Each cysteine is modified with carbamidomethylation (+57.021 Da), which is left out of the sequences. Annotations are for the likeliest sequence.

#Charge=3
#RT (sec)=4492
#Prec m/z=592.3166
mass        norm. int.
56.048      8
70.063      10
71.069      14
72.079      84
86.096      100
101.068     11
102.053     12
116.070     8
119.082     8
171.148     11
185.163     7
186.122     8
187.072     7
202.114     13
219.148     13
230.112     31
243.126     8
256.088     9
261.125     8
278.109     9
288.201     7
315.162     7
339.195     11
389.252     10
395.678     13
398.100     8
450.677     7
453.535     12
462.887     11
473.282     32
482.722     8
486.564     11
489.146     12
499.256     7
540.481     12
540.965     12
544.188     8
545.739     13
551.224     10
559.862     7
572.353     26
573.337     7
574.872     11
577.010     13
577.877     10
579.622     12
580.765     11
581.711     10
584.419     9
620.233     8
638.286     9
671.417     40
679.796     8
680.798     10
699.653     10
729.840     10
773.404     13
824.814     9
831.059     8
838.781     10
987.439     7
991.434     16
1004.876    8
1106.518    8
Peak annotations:
288.20 → y(2)
473.28 → y(4)
572.35 → y(5)
671.42 → y(6)
773.40 → y(14) 2+
230.11 → b(2)
991.43 → b(9)
70.06 → imm P
72.08 → imm V
86.10 → imm L/I
102.05 → imm E
Call: TQPYSIGDEIVVGQIR (confidence 0.90)
Modified residues: none; Formula: C78H127N21O26; Share of listed intensity explained: 42%; Bonds covered: 6 of 15; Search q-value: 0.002; Species: Haloferax mediterranei; Neutral mass: 1773.928 Da; Order not shown by the fragments: T1-Q2, P3-E9, G13-Q14, I15-R16

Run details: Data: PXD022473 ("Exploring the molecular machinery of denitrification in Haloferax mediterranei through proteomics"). Sample species: Haloferax mediterranei ATCC 33500. The sample: strain: R-4 (ATCC 33500); material: membrane fraction (detergent micelles); genotype: wild type; treatment: anaerobic with 50 mM nitrate (denitrifying); time: 6 days anaerobic incubation; medium: 20% salt water with 0.5% yeast extract; extract: Triton X-100 solubilised membrane proteins; method: reversed-phase peptide LC, positive ESI QTOF, Auto MS/MS. The proteins were cleaved with trypsin. Fragmentation was carried out by CID.